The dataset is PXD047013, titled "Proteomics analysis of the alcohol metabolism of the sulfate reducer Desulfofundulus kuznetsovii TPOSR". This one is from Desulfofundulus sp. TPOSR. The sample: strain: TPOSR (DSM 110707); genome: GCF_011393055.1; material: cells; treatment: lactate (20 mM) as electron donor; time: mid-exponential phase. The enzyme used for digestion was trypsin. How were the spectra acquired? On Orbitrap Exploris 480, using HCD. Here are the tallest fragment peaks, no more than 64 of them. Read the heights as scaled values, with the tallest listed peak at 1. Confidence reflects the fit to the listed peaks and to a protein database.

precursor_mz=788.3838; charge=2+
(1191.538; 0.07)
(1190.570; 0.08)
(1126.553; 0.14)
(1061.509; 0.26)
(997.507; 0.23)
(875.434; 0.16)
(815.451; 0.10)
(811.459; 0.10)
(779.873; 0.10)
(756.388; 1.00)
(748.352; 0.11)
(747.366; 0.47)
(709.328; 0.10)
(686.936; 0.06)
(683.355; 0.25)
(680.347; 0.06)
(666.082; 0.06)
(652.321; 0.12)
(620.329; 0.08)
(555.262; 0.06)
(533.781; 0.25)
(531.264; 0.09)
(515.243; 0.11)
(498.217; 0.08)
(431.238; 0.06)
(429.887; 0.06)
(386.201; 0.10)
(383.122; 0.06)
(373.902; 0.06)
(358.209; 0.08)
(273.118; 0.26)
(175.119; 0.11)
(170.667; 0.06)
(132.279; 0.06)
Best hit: TGNLEGEKPM(ox)WAAR
Posterior probability: 0.90
Alternatives: none
Modified residues: oxidation on M10; Molecular formula: C67H106N20O22S; Calculated mass: 1574.7511 Da; Precursor error: +1.2 ppm; Protein: Thiamine thiazole synthase (thi4, A0A1M6K7G9); Residues whose order the peaks leave open: T1-N3, G6-K8, P9-A13
Annotation:
| m/z | ion |
|---|---|
| 175.119 | y1 |
| 273.118 | b3 |
| 358.209 | a4 |
| 386.201 | b4 |
| 498.217 | b5-NH3 |
| 515.243 | b5 |
| 531.264 | y9^2 |
| 620.329 | y11-CH4SO^2 |
| 652.321 | y11^2 |
| 683.355 | y6-CH4SO |
| 747.366 | y6 |
| 779.873 | precursor-NH3^2 |
| 811.459 | y7-CH4SO |
| 1061.509 | y9 |
| 1126.553 | y10-CH4SO |
| 1190.570 | y10 |